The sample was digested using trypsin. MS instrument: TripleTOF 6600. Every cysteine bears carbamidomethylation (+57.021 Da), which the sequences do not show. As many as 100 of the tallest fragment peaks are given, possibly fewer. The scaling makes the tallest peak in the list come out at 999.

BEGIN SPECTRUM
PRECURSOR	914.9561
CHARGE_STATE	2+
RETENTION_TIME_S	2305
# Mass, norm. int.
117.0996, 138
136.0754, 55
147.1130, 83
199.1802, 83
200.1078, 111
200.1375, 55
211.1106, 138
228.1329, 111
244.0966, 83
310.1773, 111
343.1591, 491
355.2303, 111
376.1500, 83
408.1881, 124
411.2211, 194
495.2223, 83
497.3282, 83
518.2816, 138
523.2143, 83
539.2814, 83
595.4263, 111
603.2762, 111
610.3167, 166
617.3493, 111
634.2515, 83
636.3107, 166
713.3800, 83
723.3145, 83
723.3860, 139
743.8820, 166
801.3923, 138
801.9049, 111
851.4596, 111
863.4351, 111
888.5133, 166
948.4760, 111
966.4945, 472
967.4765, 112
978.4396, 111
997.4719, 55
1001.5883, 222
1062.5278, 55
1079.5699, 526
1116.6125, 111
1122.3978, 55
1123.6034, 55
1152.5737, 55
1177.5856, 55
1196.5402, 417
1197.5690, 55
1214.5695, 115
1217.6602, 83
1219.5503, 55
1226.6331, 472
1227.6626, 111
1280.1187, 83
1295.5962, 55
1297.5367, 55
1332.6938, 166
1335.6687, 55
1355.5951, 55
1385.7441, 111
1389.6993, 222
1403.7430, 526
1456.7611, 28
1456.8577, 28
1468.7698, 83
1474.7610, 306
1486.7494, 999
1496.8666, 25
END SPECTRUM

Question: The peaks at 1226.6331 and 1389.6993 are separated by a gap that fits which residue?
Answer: Observed difference: 163.0662. Matching residue: tyrosine (Y). Residue mass: 163.0633.

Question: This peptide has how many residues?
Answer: Residues: 15.

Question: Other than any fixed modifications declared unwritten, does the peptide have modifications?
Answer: No modification to report.

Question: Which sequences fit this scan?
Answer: VQDPYFLDQIAQTYK
Certainty: very strong

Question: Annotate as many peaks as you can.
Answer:
y12+: 1486.7494
y9+: 1079.5699
b3+: 343.1591
y8+: 966.4945
y10+: 1226.6331
y11+: 1389.6993
y3+: 411.2211
y5+: 610.3167
y12++: 743.8820
b2-NH3+: 211.1106
y13++: 801.3923
internal-PYF: 408.1881
b2+: 228.1329
y2+: 310.1773
b5+: 603.2762
y7+: 851.4596
b7+: 863.4351
y8-H2O+: 948.4760
b8+: 978.4396
y1+: 147.1130
internal-DPY: 376.1500
internal-DPYF: 523.2143
y4+: 539.2814
immonium Y: 136.0754
a2+: 200.1375
y9-NH3+: 1062.5278